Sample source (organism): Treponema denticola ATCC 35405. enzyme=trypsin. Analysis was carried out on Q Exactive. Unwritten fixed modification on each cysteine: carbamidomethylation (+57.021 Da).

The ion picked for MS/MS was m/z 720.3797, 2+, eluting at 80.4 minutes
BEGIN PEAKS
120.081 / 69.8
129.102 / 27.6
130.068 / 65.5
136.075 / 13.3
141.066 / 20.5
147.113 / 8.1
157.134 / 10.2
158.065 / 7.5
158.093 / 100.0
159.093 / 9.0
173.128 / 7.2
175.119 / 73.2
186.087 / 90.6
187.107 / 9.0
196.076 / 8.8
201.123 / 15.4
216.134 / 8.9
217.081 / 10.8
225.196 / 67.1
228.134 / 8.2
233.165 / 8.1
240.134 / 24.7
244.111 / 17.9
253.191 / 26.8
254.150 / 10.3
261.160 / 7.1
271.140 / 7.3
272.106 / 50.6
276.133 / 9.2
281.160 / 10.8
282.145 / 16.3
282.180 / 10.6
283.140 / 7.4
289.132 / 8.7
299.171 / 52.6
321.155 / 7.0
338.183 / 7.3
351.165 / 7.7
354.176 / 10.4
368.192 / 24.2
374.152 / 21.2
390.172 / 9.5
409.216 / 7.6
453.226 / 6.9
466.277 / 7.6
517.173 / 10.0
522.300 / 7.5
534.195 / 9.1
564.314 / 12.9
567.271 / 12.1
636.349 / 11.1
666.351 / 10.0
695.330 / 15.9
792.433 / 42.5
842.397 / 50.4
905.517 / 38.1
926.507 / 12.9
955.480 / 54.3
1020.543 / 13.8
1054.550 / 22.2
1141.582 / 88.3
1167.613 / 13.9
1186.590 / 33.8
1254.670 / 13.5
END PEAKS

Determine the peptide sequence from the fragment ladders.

In neutral form, the 2+ precursor at m/z 720.3797 has a mass of 1438.745 Da.

y series, read from the C-terminus, starting from water plus a proton (19.018):
y1 175.119: +156.101 = R
y3 453.226: +278.107 = a gap consistent with D + Y, or F + M
y4 567.271: +114.045 = N
y5 695.330: +128.059 = Q
y6 842.397: +147.067 = F
y7 955.480: +113.083 = L/I
y8 1054.550: +99.070 = V
y9 1141.582: +87.032 = S
y10 1254.670: +113.088 = L/I
MH+ exceeds the last y ion by 185.08, corresponding to a gap consistent with A + N, or G + Q

b ladder, read from the N-terminal end, beginning with a proton (1.007):
b2 186.087: +185.080 = a gap consistent with A + N, or G + Q
b3 299.171: +113.084 = L/I

What the steps support is <185.080>LSVLFQN<278.107>R; they leave the rest open. Each L may be isoleucine.

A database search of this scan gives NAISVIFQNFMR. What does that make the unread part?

185.080: NA, 185.080 by calculation
278.107: FM, 278.109 by calculation
Peptide mass: 1438.739 Da (calculated).

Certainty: very strong, 99%
Annotated peaks: 158.093 -> a2, 186.087 -> b2, 1141.582 -> y9, 175.119 -> y1, 120.081 -> imm. F, 955.480 -> y7, 299.171 -> b3, 842.397 -> y6, 368.192 -> b4-H2O, 1054.550 -> y8, 282.145 -> b3-NH3, 695.330 -> y5, 201.123 -> internal IS, 1254.670 -> y10, 567.271 -> y4, 281.160 -> b3-H2O, 276.133 -> internal FQ, 187.107 -> internal SV, 289.132 -> y2-NH3, 233.165 -> internal IF-CO, 173.128 -> internal IS-CO, 261.160 -> internal IF, 453.226 -> y3